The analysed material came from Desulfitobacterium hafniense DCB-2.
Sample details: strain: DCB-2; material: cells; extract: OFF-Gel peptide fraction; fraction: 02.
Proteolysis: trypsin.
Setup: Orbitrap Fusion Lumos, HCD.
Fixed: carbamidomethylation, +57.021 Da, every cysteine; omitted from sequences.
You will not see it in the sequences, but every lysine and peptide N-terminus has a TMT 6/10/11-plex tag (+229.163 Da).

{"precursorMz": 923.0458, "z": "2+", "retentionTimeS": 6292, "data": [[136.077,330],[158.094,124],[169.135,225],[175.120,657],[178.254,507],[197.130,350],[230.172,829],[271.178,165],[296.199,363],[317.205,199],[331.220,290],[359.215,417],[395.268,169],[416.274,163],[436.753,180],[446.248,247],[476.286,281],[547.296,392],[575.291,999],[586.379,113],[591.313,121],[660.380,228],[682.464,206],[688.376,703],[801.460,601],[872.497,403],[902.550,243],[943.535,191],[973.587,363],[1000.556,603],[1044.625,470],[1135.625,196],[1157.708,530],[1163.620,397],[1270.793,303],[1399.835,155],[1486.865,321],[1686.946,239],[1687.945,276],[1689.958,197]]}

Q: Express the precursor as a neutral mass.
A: Computed: 1844.077 Da. Method: (m/z − 1.00728) × 2.

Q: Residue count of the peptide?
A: It contains 15 residues.

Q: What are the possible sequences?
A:
1. ESEILAAGYPVVVIR [99%]

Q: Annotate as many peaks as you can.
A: 575.29 [b3]; 230.17 [intact tag]; 688.38 [b4]; 175.12 [y1]; 1000.56 [b8]; 801.46 [b5]; 1157.71 [y11]; 1044.63 [y10]; 359.22 [b1]; 872.50 [b6]; 1163.62 [b9]; 547.30 [a3]; 296.20 [internal PVV]; 973.59 [y9]; 197.13 [internal PV]; 136.08 [Imm-Y]; 1486.87 [y14]; 1270.79 [y12]; 331.22 [a1]; 446.25 [b2]; 902.55 [y8]; 660.38 [a4]; 169.14 [internal PV-28]; 682.46 [y6]; 1135.63 [a9]; 943.54 [b7]; 395.27 [internal PVVV]; 271.18 [y2-17]; 1399.84 [y13]; 158.09 [y1-17]

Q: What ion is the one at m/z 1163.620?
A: m/z 1163.620 is due to b9, that is, the first 9 residues (ESEILAAGY), charge 1+.